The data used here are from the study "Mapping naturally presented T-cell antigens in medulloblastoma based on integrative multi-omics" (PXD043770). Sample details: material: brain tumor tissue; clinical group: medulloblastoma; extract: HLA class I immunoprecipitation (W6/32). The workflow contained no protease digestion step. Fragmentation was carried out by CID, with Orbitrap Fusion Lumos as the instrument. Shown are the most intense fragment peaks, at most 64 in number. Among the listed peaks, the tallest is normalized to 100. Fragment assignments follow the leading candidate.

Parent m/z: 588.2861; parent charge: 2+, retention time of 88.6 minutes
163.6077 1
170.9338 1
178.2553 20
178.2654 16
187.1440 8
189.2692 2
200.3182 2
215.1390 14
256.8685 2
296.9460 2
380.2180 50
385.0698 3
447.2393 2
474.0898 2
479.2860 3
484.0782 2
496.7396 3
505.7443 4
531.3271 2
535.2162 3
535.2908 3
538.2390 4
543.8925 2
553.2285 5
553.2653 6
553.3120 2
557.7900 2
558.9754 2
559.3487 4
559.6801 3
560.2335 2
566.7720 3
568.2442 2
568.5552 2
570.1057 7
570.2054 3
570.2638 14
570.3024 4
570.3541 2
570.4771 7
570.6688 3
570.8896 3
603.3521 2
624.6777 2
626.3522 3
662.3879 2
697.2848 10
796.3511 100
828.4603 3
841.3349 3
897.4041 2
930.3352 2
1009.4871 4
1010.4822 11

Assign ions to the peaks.
y3 +TLF (380.2180), y4 +V (479.2860), y5 +F (626.3522), b5 (697.2848), b6 +V (796.3511), b7 +T (897.4041), b8 +L (1010.4822), int(TL-CO) (187.1440), int(TL) (215.1390)

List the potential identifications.
YEEQFVTLF
Est. probability: 99%
Competing matches: -

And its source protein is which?
Exportin-1 (XPO1, O14980), residues 279 to 287.

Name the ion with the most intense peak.
Ion b6 is the peak at m/z 796.3511: the first 6 residues (YEEQFV), charge 1+.

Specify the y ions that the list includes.
y3, y4 and y5.

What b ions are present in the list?
b5, b6, b7 and b8.